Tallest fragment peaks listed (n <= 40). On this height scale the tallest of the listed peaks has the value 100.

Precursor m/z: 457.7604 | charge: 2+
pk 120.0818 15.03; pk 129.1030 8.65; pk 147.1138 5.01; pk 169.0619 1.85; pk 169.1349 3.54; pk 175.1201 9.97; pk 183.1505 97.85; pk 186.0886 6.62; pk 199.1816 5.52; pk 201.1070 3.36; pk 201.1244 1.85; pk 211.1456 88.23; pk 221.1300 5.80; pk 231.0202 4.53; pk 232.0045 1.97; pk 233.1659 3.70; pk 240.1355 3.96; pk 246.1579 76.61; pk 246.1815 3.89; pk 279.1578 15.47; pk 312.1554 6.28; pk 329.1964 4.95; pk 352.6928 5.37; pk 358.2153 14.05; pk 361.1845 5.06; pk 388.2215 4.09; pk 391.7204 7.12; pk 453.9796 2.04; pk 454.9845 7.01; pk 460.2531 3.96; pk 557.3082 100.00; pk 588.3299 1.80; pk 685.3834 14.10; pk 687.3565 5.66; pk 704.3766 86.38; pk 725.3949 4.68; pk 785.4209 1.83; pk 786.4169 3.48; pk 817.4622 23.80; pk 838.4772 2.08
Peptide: PLFPVDAR
Est. probability: 99%
Mods: none | Molecular formula: C43H67N11O11 | Monoisotopic mass: 913.5022 Da | Precursor error: +4.5 ppm | Protein: Melanoma inhibitory activity protein 2 (MIA2, Q96PC5) | Position in protein: 1310-1317 | Residues whose order the peaks leave open: none
Peak annotations: imm(F) = 120.0818, y1 = 175.1201, a2 = 183.1505, b2 = 211.1456, y2 = 246.1579, y5²⁺ = 279.1578, int. PVD = 312.1554, y6²⁺ = 352.6928, b3 = 358.2153, y3 = 361.1845, y4 = 460.2531, y5 = 557.3082, y6-NH3 = 687.3565, y6 = 704.3766, y7 = 817.4622

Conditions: This one is from Homo sapiens. Fragmentation was carried out by HCD.